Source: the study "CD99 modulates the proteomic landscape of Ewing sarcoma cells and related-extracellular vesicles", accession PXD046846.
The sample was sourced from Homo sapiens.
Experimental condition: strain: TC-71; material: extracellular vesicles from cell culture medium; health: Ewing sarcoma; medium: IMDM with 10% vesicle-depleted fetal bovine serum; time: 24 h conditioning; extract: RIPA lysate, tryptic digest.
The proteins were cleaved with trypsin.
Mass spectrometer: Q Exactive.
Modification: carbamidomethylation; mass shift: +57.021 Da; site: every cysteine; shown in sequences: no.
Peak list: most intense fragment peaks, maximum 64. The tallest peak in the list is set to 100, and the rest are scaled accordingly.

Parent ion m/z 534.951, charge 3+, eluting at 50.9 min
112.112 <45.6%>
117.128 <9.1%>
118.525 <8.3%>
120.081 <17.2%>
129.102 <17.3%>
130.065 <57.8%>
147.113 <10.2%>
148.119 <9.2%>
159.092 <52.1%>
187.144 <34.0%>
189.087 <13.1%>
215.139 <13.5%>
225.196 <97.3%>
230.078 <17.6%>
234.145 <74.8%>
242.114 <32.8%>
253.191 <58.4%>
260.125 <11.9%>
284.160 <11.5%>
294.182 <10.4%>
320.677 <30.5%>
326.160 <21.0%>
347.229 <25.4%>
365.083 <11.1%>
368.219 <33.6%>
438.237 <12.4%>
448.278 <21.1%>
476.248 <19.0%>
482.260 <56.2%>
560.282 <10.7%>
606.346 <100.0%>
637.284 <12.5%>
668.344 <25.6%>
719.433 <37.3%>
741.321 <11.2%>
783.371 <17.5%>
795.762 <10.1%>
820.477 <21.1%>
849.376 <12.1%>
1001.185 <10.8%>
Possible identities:
1. [Delta:H(2)C(2)]-LLDNWDTLASTLSK (highly likely)
PTMs: an acetaldehyde adduct on the N-terminus; Monoisotopic mass: 1601.8301 Da; Matched intensity: 74%; Backbone bonds with an ion: 11 of 13; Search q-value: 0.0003; Order not shown by the fragments: L1-L2, A9-S10
Marked peaks:
  112.112 a1
  129.102 y1-H2O
  147.113 y1
  159.092 imm W
  187.144 int. TL-CO
  189.087 int. ST
  215.139 int. TL
  225.196 a2
  230.078 int. DN
  234.145 y2
  242.114 int. AST-H2O
  253.191 b2
  260.125 int. AST
  347.229 y3
  368.219 b3
  448.278 y4
  482.260 b4
  606.346 y6
  668.344 b5
  719.433 y7
  783.371 b6
  820.477 y8